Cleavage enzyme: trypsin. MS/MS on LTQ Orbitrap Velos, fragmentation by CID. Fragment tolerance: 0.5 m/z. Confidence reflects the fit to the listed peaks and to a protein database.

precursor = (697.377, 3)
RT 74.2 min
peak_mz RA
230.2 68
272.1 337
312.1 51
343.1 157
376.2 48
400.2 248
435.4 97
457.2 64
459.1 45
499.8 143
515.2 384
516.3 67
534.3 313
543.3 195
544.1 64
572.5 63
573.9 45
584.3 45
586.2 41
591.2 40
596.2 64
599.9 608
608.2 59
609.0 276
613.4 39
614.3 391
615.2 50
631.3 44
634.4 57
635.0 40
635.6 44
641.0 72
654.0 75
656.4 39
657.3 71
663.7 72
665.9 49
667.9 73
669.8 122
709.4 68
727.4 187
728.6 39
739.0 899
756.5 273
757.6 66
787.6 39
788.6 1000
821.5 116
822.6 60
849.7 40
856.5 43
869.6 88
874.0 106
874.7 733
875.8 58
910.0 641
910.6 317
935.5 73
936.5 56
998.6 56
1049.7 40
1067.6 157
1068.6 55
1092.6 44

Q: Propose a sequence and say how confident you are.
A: [TMT6plex]-LGDAAVLESMFLVDGAPR
Probability correct: 0.99
Not ruled out: nothing close

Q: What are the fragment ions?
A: y2 at 272.1 | y3 at 343.1 | y4 or b2 at 400.2 | b7^2 at 435.4 | b8^2 at 499.8 | y5 or b3 at 515.2 | b9-H2O^2 at 534.3 | b9^2 at 543.3 | y6-H2O at 596.2 | b10-H2O^2 at 599.9 | b10^2 at 609.0 | y6 at 614.3 | y6 iso1 at 615.2 | b5 at 657.3 | y12^2 at 667.9 | y7 at 727.4 | b12^2 at 739.0 | b6 at 756.5 | b6 iso1 at 757.6 | b13^2 or y15^2 at 788.6 | y8-H2O at 856.5 | b7 at 869.6 | y17^2 or b15^2 at 874.7 | b16^2 at 910.0 | b8 at 998.6 | b9-H2O at 1067.6 | b9-H2O iso1 at 1068.6 | y10 at 1092.6

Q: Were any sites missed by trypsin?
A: Missed sites: 0.

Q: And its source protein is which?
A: Uncharacterized protein (PCAL00307_LOCUS9526, A0A7S3ZUE7), residues 43 to 60.

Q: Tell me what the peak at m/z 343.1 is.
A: Assignment for m/z 343.1: y3, i.e. the last 3 residues (APR), charge 1+.